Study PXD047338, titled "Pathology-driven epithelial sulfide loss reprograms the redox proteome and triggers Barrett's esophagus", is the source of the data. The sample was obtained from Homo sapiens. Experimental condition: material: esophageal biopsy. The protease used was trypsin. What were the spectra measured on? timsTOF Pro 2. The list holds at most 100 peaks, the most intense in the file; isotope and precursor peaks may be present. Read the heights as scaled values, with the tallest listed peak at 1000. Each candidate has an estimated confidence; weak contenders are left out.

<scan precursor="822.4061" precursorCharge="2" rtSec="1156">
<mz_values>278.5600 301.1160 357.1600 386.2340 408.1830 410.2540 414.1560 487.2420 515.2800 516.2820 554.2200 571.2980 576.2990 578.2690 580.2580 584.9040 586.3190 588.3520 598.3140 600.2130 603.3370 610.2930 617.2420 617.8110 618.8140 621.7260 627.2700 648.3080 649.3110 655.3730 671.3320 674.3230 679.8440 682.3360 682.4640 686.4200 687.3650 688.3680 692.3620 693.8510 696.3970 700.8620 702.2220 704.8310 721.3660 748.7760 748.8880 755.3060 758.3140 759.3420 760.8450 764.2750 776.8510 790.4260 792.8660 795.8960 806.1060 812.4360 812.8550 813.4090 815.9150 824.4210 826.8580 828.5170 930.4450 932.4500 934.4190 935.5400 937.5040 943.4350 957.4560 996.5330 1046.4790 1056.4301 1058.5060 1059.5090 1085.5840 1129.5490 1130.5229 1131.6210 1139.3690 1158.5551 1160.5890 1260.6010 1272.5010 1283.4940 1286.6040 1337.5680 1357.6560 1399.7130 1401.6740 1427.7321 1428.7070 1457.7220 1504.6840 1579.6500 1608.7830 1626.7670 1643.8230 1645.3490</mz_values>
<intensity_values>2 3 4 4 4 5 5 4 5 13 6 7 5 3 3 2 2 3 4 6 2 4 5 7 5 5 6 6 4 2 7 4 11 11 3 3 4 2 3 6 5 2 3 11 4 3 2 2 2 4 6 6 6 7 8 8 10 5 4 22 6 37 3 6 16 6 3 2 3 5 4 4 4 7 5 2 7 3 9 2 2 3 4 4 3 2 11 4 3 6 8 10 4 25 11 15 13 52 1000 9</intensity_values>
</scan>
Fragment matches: 487.2420 is y4, 687.3650 is y6 +VT, 930.4450 is y8 +NE, 1058.5060 is y9 +Q, 1129.5490 is y10 +A, 1357.6560 is y12 +VE, 1428.7070 is y13 +A, 386.2340 is b4, 515.2800 is b5 +E, 586.3190 is b6 +A, 957.4560 is b9 +QNE, 1286.6040 is b12 +VTE, 813.4090 is precursor-18(2+), 1643.8230 is precursor, 688.3680 is y6+i, 1059.5090 is y9+i
Peptide matches: {"KSAVEAQNEVTENPK": "60%"}